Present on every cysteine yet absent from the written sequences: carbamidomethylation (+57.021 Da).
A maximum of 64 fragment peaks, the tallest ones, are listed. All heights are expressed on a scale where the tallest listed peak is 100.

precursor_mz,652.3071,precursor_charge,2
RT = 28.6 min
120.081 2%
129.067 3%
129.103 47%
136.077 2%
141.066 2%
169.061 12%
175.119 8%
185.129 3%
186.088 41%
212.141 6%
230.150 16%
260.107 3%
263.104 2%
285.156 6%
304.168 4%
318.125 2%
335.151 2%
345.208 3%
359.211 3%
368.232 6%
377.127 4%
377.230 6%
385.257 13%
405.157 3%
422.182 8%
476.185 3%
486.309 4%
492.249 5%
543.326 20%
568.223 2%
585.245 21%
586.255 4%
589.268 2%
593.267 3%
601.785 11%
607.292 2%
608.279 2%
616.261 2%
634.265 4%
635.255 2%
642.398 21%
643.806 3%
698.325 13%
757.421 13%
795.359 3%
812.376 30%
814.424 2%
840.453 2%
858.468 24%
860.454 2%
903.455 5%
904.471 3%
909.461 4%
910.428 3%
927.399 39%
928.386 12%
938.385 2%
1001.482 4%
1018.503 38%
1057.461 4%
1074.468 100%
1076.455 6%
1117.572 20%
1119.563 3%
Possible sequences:
1) TKFDNLYSCR (prob. 90%)
PTMs: only the fixed ones
Elemental formula: C56H86N16O18S
Calculated mass: 1302.6027 Da
Error: -2.3 ppm
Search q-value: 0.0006
Observed mass: 1302.600 Da
Residues the ladder does not order: none
Peak identities: 120.081 [imm F]; 136.077 [imm Y]; 175.119 [y1]; 212.141 [b2-H2O]; 230.150 [b2]; 263.104 [internal-FD]; 318.125 [y2-NH3]; 335.151 [y2]; 359.211 [b3-H2O]; 405.157 [y3-NH3]; 422.182 [y3]; 492.249 [b4]; 568.223 [y4-NH3]; 585.245 [y4]; 589.268 [b5-NH3]; 593.267 [y9-NH3 2+]; 601.785 [y9 2+]; 698.325 [y5]; 812.376 [y6]; 927.399 [y7]; 1074.468 [y8]

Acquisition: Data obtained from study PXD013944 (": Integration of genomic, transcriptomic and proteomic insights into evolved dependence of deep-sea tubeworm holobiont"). Metaproteomic profiling of the symbiont-bearing trophosome of a methane-seep tubeworm, integrated with symbiont genome and holobiont transcriptome data, to study host-symbiont interdependence. Trophosome tissue from three individuals served as replicates; there are no experimental treatment groups. The protease here was trypsin. Measured on LTQ Orbitrap.